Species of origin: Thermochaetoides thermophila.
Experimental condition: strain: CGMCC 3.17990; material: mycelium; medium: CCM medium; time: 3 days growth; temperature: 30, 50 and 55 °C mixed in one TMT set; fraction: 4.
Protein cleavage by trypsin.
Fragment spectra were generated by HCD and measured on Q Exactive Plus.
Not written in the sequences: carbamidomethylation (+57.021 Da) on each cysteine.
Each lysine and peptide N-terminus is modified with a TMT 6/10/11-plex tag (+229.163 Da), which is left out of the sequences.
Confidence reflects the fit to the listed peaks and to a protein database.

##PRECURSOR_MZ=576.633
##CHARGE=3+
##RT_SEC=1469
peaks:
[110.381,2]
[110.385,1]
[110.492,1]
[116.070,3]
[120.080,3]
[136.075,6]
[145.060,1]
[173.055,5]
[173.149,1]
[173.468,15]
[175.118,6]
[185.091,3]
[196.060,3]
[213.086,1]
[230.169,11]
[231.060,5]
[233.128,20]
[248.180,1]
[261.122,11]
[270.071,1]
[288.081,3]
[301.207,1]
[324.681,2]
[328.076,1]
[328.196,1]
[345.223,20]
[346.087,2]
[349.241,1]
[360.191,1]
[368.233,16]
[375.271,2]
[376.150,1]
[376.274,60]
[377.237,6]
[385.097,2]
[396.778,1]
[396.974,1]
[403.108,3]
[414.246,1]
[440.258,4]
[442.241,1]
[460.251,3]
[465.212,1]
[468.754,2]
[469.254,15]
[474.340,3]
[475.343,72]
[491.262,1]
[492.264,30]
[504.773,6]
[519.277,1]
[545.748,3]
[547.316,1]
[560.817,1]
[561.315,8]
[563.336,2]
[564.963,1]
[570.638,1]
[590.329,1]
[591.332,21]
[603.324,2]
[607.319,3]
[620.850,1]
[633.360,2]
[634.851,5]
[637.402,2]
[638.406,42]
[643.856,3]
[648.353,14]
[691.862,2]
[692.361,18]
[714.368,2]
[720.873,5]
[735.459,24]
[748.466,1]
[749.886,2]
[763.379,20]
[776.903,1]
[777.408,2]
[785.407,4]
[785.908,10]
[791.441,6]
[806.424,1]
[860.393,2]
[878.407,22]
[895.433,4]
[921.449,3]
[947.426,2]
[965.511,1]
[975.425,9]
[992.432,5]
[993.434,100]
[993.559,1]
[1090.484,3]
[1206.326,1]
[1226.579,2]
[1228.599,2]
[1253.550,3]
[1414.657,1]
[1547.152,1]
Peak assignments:
120.080	imm F
136.075	imm Y
145.060	internal-GD-CO
173.055	internal-GD
185.091	internal-DP-CO
213.086	internal-DP
230.169	intact tag
231.060	internal-DD
233.128	internal-PY-CO
261.122	internal-PY
288.081	internal-GDD
346.087	internal-DDD
349.241	a(1)
360.191	internal-PYV
368.233	y(4)++
376.150	internal-DPY
376.274	y(1)
377.237	b(1)
403.108	internal-GDDD
475.343	y(2)
492.264	b(2)
563.336	a(3)
591.332	b(3)
638.406	y(3)
648.353	b(4)
735.459	y(4)
763.379	b(5)
860.393	b(6)-H2O
878.407	b(6)
965.511	y(6)
975.425	b(7)-H2O
993.434	b(7)
1090.484	b(8)
1253.550	b(9)
Peptide: FDVGDDDPYVK [99%]
PTMs: only the fixed ones | Theoretical neutral mass: 1726.8820 Da | Intensity explained: 71% | Protein match: DJ-1/PfpI domain-containing protein (CTHT_0033250, G0S5K2) | Position in protein: 189-199 | Species: Chaetomium thermophilum | Order taken from the database: none